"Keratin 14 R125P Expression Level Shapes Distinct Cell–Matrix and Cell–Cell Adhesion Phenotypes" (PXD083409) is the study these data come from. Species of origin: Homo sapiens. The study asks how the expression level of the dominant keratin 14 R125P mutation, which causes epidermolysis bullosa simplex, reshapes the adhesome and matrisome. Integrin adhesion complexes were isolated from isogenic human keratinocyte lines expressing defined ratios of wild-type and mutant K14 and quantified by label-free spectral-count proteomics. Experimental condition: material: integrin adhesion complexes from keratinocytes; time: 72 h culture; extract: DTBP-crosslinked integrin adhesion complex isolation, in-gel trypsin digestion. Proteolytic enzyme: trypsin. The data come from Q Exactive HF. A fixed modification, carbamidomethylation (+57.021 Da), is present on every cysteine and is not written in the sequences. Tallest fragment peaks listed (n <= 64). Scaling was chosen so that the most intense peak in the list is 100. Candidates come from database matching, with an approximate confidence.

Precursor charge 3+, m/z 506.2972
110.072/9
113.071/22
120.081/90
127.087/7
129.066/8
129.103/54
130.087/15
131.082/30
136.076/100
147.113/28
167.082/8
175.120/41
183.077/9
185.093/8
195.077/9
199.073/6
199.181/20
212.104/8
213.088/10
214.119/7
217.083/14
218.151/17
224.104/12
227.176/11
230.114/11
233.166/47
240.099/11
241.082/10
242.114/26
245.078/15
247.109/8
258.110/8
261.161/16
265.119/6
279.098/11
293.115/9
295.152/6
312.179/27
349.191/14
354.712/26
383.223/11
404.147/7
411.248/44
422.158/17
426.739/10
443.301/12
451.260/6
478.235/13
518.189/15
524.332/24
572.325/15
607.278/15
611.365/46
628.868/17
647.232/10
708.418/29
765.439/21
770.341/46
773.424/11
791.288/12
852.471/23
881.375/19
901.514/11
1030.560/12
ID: FLILEKDNTPAKK
Posterior probability: 99%
Next best: none in contention
Elemental formula: C70H117N17O20
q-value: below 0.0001
Organism: Homo sapiens
Residues the ladder does not order: F1-L2, D7-T9, P10-K12
Peaks accounted for: y1 147.113, y4 443.301, y7 773.424, y8 901.514, y8^2 451.260, y9 1030.560, y10^2 572.325, y11^2 628.868, b2 261.161, y1-H2O 129.103, y1-NH3 130.087, a2 233.166, Imm-F 120.081